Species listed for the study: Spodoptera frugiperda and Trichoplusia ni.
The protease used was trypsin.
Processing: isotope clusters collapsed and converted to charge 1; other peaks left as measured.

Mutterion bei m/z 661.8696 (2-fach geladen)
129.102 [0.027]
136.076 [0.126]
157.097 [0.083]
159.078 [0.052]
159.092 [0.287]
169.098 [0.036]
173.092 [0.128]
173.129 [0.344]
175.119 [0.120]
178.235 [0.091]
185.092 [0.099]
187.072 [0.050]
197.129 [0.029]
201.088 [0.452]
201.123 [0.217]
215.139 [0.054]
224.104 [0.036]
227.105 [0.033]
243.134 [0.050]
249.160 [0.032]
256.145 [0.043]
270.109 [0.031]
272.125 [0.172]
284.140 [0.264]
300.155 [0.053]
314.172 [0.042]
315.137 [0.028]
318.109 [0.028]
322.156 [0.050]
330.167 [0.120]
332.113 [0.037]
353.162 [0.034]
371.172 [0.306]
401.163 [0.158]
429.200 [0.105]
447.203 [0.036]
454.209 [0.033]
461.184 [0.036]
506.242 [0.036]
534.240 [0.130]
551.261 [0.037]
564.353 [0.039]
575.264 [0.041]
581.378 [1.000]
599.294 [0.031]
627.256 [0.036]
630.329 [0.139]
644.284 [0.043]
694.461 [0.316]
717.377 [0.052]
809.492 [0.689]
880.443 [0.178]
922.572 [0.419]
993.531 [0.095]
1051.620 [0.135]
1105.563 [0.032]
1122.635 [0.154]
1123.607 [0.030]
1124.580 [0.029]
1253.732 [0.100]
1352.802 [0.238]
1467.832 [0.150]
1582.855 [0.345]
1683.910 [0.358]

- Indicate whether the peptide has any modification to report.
  Negative.

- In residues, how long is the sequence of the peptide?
  Its length is 12 residues.

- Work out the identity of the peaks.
  m/z 175.12: y1
m/z 581.38: y5
m/z 694.46: y6
m/z 809.49: y7
m/z 922.57: y8
m/z 1051.62: y9
m/z 201.09: b2
m/z 272.13: b3
m/z 401.16: b4
m/z 564.35: y5-NH3
m/z 173.09: a2
m/z 215.14: internal EI-CO
m/z 243.13: internal EI
m/z 314.17: internal AEI
m/z 429.20: internal AEID

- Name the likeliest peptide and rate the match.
  AEAEIDIPPLVR (99%)

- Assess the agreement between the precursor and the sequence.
  Expected m/z 661.8694; deviation +0.4 ppm.

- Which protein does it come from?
  TBC domain-containing protein kinase-like protein (LOC118263336, A0A9R0E9G3, Spodoptera frugiperda), residues 403 to 414; it is shared, with other genes numbering 3.

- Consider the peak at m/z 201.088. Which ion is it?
  It is b2 at m/z 201.088: the first 2 residues (AE), charge 1+.

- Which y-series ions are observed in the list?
  y1, y5, y6, y7, y8 and y9.